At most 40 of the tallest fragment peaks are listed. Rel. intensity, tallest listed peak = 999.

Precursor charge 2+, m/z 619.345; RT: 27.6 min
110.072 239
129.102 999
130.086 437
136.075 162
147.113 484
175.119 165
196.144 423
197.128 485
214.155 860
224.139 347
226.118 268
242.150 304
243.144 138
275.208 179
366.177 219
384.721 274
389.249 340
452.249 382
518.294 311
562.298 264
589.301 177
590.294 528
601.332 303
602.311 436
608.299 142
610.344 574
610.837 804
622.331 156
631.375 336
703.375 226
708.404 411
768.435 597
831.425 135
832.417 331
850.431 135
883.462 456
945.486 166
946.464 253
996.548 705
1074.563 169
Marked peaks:
mz,ion
147.113,y1+ +K
275.208,y2+ +K
389.249,y3+ +N
518.294,y4+ +E
631.375,y5+ +L
768.435,y6+ +H
384.721,y6++
883.462,y7+ +D
996.548,y8+ +L
242.150,b2+ +QL
129.102,y1-H2O+
130.086,y1-NH3+
224.139,b2-H2O+
452.249,b4-H2O+
590.294,b5-NH3+
703.375,b6-NH3+
832.417,b7-NH3+
945.486,b8-H2O+
946.464,b8-NH3+
1074.563,b9-NH3+
214.155,a2+
610.344,p-H2O++
610.837,p-NH3++
243.144,int. NK
366.177,int. LDH
110.072,Imm-H
Matches: {"QLLDHLENKK": "90%"}
Mods: none
Elemental formula: C54H92N16O17
Calculated mass: 1236.6826 Da
Intensity explained: 74%
Bond coverage: 8 of 9
Protein match: UDP-glucose:glycoprotein glucosyltransferase 2 (UGGT2, Q9NYU1)
Residues: 1497-1506
Order not fixed by the main ion series: Q1-L2

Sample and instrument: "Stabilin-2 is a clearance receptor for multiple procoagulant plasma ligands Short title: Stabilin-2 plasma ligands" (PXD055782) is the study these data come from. The specimen is from Homo sapiens. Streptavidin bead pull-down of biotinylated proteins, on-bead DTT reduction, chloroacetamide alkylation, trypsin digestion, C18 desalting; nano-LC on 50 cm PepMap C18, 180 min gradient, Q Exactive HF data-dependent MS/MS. Experimental condition: material: cultured cells incubated with human plasma; treatment: human plasma and biotin (TurboID proximity labeling); extract: streptavidin pull-down of biotinylated proteins. Proteolysis: trypsin. Peptide fragmentation: HCD.